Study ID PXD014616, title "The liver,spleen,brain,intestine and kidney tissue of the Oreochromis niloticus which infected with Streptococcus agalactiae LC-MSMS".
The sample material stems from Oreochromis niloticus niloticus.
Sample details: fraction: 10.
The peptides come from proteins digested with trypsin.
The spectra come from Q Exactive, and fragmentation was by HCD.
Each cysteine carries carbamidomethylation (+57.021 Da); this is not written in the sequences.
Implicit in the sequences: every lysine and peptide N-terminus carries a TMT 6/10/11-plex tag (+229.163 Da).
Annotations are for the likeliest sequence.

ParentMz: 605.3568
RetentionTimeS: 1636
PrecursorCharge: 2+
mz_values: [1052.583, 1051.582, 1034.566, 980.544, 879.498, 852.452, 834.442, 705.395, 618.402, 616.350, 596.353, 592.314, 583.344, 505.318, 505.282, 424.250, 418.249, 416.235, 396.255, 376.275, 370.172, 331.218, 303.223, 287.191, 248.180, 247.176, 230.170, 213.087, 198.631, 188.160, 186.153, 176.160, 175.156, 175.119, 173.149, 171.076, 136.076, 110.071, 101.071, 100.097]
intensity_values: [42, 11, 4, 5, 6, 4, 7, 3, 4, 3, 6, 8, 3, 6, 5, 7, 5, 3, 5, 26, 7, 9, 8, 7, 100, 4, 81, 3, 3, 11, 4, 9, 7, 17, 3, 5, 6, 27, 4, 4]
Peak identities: 230.170 = cleaved tag; 303.223 = a1; 331.218 = b1; 376.275 = y1; 418.249 = b2; 505.282 = b3; 505.318 = y2; 592.314 = b4; 596.353 = parent-H2O++; 618.402 = y3; 705.395 = b5; 834.442 = b6; 879.498 = y6
Proposed peptides:
* TSSSLEK, probability 99%
Calculated monoisotopic mass: 1208.7018 Da; Error: -2.3 ppm; From protein: Actin alpha 2, smooth muscle (acta2, A0A669B1C4); Taxon: Oreochromis niloticus